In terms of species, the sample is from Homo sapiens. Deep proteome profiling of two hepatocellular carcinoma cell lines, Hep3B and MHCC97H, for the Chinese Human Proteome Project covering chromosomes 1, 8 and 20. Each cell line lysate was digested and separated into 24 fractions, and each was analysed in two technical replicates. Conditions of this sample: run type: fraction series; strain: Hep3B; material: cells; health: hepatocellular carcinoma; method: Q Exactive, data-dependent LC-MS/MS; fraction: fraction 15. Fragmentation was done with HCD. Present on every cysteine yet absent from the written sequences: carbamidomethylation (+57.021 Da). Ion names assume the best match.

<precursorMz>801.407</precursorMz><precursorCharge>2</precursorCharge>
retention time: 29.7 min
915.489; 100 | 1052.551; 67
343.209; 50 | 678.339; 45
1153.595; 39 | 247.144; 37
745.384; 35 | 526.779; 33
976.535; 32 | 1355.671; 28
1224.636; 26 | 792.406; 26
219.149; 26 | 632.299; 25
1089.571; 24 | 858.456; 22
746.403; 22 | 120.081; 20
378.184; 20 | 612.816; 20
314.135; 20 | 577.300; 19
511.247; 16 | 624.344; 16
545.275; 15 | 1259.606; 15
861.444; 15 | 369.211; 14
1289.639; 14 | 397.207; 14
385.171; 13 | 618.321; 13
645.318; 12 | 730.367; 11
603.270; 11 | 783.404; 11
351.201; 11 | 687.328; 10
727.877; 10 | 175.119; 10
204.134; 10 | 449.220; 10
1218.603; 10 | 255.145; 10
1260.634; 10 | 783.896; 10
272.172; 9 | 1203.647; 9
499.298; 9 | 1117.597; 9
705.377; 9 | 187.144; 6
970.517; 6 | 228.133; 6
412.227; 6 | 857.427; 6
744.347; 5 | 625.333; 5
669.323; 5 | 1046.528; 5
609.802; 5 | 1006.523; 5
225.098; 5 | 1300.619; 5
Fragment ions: [(175.119, "y1+"), (272.172, "y2+"), (343.209, "y3+"), (632.299, "y6+"), (745.384, "y7+"), (915.489, "y9+"), (1052.551, "y10+"), (526.779, "y10++"), (1153.595, "y11+"), (577.300, "y11++"), (1224.636, "y12+"), (612.816, "y12++"), (1355.671, "y13+"), (678.339, "y13++"), (727.877, "y14++"), (247.144, "b2+"), (378.184, "b3+"), (449.220, "b4+"), (687.328, "b6+"), (744.347, "b7+"), (857.427, "b8+"), (970.517, "b9+"), (1259.606, "b12+"), (255.145, "y2-NH3+"), (669.323, "b6-H2O+"), (219.149, "a2+"), (792.406, "prec-H2O++"), (120.081, "Imm-F")]
Likeliest peptide: FVMATHGLLSSDAPR [99%]
PTMs: none
Calculated monoisotopic mass: 1600.8032 Da
Share of listed intensity explained: 62%
Protein match: Phosphoribosyl pyrophosphate synthase-associated protein 2 (PRPSAP2, O60256)
Position in protein: 294-308
Precursor neutral mass: 1600.799 Da
Order not shown by the fragments: S10-D12